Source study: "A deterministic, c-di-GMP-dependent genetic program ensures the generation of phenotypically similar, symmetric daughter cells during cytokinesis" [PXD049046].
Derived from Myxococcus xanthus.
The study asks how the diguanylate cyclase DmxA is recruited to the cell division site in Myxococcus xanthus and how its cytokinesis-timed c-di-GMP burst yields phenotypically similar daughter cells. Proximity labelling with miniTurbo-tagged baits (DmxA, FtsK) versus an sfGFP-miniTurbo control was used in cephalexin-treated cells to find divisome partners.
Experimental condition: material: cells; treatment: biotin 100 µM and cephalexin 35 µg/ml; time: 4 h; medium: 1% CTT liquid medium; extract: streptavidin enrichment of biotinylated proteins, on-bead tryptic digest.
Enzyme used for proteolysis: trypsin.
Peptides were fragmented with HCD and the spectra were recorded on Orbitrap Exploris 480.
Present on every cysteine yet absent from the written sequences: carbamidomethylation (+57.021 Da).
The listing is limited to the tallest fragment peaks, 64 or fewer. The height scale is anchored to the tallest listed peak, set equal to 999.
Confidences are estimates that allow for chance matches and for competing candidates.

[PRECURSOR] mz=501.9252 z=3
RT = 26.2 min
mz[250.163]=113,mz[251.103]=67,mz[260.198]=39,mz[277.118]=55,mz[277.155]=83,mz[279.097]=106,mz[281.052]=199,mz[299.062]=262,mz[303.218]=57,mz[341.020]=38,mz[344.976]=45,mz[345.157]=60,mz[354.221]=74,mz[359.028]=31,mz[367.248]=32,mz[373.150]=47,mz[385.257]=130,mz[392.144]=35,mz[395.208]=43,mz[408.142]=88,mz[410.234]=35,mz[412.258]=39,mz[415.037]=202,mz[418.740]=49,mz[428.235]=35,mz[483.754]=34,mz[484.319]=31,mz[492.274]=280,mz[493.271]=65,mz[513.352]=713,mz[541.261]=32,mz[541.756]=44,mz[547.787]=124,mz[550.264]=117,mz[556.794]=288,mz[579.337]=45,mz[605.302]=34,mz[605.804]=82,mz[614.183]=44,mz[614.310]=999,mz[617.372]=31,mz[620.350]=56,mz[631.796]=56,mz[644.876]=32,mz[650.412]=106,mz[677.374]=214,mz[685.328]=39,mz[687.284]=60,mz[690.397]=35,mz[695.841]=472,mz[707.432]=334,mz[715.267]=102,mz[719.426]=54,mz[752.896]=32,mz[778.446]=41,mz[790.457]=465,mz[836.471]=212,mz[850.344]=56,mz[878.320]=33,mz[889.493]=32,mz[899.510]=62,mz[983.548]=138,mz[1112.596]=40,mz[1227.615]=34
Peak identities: 303.218: y2 +RK; 513.352: y4 +PL; 650.412: y5 +H; 707.432: y6 +G; 354.221: y6²⁺; 836.471: y7 +E; 418.740: y7²⁺; 983.548: y8 +F; 492.274: y8²⁺; 1112.596: y9 +E; 556.794: y9²⁺; 1227.615: y10 +D; 614.310: y10²⁺; 695.841: y11²⁺ +Y; 277.155: b2 +LY; 690.397: y6-NH3; 410.234: y7-NH3²⁺; 547.787: y9-H2O²⁺; 605.302: y10-H2O²⁺; 605.804: y10-NH3²⁺; 251.103: internal YD-CO; 277.118: internal EF; 279.097: internal YD; 367.248: internal PLR; 392.144: internal DEF; 408.142: internal YDE
Best match: LYDEFEGHPLRK (very high, 99%)
Mods: none | Molecular formula: C69H102N18O20 | Calculated monoisotopic mass: 1502.7518 Da | Intensity explained: 60% | Cleavages seen: 9 of 11 | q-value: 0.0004 | From protein: NADH-quinone oxidoreductase subunit C (nuoC, A0A4Y6CT84) | Residues: 132-143 | Peptide ends: one end was not made by the enzyme